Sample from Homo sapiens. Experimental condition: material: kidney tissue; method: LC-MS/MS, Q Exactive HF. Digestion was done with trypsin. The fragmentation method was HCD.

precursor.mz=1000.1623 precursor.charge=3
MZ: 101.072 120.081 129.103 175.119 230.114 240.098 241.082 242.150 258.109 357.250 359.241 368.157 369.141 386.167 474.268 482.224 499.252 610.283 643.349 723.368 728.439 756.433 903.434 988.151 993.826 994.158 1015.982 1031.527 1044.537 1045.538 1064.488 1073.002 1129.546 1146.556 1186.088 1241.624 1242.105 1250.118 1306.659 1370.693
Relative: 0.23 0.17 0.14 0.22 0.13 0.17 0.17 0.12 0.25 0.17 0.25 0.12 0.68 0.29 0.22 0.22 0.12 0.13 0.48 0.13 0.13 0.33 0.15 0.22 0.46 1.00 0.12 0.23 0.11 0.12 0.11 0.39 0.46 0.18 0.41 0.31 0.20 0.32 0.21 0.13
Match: QEQLQLINNQLREEDDKWQDDLAR selected as M+1 (prob. 90%)
Calculated mass: 2996.4588 Da | Intensity explained: 76% | Bond coverage: 13 of 23 | Protein: LIM and calponin homology domains-containing protein 1 (LIMCH1, Q9UPQ0) | Neutral mass: 2997.465 Da (M+1 peak) | Order not fixed by the main ion series: Q1-E2, N9-D15, W18-D20, L22-A23
Ion assignments: 101.07 is a1 | 175.12 is y1 | 230.11 is a2 | 240.10 is b2-H2O | 241.08 is b2-NH3 | 242.15 is QL internal | 258.11 is b2 | 359.24 is y3 | 368.16 is b3-H2O | 369.14 is b3-NH3 | 386.17 is b3 | 474.27 is y4 | 482.22 is b4-NH3 | 499.25 is b4 | 610.28 is b5-NH3 | 723.37 is b6-NH3 | 903.43 is y7 | 993.83 is prec-H2O 3+ | 994.16 is prec-NH3 3+ | 1015.98 is y16 2+ | 1031.53 is y8 | 1064.49 is y17-NH3 2+ | 1073.00 is y17 2+ | 1129.55 is y18 2+ | 1146.56 is y9 | 1186.09 is y19 2+ | 1250.12 is y20 2+ | 1306.66 is y21 2+ | 1370.69 is y22 2+